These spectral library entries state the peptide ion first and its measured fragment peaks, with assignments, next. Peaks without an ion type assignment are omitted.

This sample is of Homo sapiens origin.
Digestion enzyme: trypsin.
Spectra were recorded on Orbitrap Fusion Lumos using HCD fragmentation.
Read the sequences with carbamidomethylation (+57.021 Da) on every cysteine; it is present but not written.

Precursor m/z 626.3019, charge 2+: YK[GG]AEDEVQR
136.075 ... 10 = immonium Y
175.117 ... 8 = y1
406.206 ... 9 = b2
477.246 ... 8 = b3
531.289 ... 10 = y4
544.775 ... 10 = y8++
646.312 ... 10 = y5
775.361 ... 22 = y6
846.396 ... 100 = y7
Conf.: 99%

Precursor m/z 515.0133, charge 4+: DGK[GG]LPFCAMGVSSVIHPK
189.070 ... 9 = internal MG
217.133 ... 14 = internal PF-CO
232.074 ... 16 = internal CA
244.165 ... 45 = y2
245.131 ... 10 = internal PF
247.659 ... 9 = y4++
251.150 ... 9 = internal IH
274.139 ... 10 = internal VSS
340.711 ... 10 = y6++
373.208 ... 10 = internal VSSV
381.225 ... 30 = y3
384.226 ... 13 = y7++
405.163 ... 13 = internal PFC
415.194 ... 41 = b3
462.266 ... 11 = y9++
476.196 ... 12 = internal PFCA
494.309 ... 35 = y4
510.268 ... 9 = b4-H2O
528.280 ... 36 = b4
593.381 ... 20 = y5
643.326 ... 12 = y12++
664.256 ... 12 = internal PFCAMG
680.403 ... 32 = y6
765.385 ... 18 = y14++
767.442 ... 100 = y7
772.404 ... 15 = b6
866.498 ... 13 = y8
923.536 ... 47 = y9
1003.474 ... 22 = b8
1054.579 ... 12 = y10
Conf.: 99%

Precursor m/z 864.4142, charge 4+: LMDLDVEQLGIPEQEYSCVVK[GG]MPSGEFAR
217.137 ... 7 = a2
227.102 ... 8 = internal PE
245.129 ... 4 = b2
355.161 ... 9 = internal PEQ
360.158 ... 5 = b3
374.185 ... 4 = internal K[GG]M
382.191 ... 12 = y7++
473.250 ... 4 = b4
484.204 ... 9 = internal PEQE
568.788 ... 5 = y9++
570.256 ... 5 = b5-H2O
588.273 ... 4 = b5
647.273 ... 6 = internal PEQEY
666.319 ... 7 = y6
687.336 ... 9 = b6
743.347 ... 10 = y18+++
763.374 ... 100 = y7
816.384 ... 9 = b7
894.410 ... 38 = y8
928.435 ... 5 = y15-H2O++
944.441 ... 14 = b8
992.952 ... 6 = y16-NH3++
1001.452 ... 7 = y16++
1057.505 ... 11 = b9
1096.530 ... 6 = b10-H2O
1114.520 ... 63 = y18++
1136.551 ... 28 = y9
1235.622 ... 26 = y10
1494.737 ... 5 = y12
1495.733 ... 6 = y12 M+1
1581.748 ... 7 = y13
Conf.: 99%

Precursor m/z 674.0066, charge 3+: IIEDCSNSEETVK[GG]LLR
175.119 ... 19 = y1
199.180 ... 100 = a2
227.175 ... 28 = b2
288.202 ... 23 = y2
401.292 ... 23 = y3
643.427 ... 53 = y4
742.507 ... 20 = y5
843.547 ... 33 = y6
888.408 ... 23 = y14-H2O++
897.419 ... 20 = y14++
972.576 ... 38 = y7
1101.636 ... 29 = y8
1188.655 ... 32 = y9
Conf.: 99%

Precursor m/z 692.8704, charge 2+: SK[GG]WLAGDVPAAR
312.164 ... 7 = b2-H2O
330.177 ... 25 = b2
414.246 ... 30 = y4
513.315 ... 39 = y5
516.257 ... 30 = b3
542.311 ... 7 = internal K[GG]WL
628.341 ... 10 = y6
629.346 ... 17 = b4
685.365 ... 39 = y7
700.375 ... 10 = b5
756.402 ... 61 = y8
869.485 ... 58 = y9
1055.563 ... 100 = y10
Conf.: 99%